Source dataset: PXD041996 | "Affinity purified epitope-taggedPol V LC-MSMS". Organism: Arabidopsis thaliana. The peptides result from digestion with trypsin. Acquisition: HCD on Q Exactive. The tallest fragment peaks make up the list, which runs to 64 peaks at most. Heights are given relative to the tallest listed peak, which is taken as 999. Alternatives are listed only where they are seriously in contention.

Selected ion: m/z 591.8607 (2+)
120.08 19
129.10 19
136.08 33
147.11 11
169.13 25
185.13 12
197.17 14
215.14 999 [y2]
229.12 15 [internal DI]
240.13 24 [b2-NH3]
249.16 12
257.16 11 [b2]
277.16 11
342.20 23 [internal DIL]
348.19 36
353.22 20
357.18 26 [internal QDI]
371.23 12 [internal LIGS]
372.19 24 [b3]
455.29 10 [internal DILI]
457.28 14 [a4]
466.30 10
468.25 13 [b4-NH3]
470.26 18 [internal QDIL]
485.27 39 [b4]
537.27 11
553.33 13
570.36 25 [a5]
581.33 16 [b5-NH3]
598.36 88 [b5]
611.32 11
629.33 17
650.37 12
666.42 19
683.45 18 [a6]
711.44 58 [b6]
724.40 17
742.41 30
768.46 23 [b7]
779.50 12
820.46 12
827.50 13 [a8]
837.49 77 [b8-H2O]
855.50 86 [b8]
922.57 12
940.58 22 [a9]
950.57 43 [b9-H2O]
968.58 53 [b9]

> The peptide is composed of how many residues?
The peptide is 11 residues long.

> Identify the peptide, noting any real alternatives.
  KQDILIGSIPV (prob. 99%)

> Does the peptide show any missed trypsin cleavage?
n = 1; after K1.

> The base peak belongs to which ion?
At m/z 215.14 the ion is y2, which denotes the last 2 residues (PV), charge 1+.

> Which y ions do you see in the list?
y2.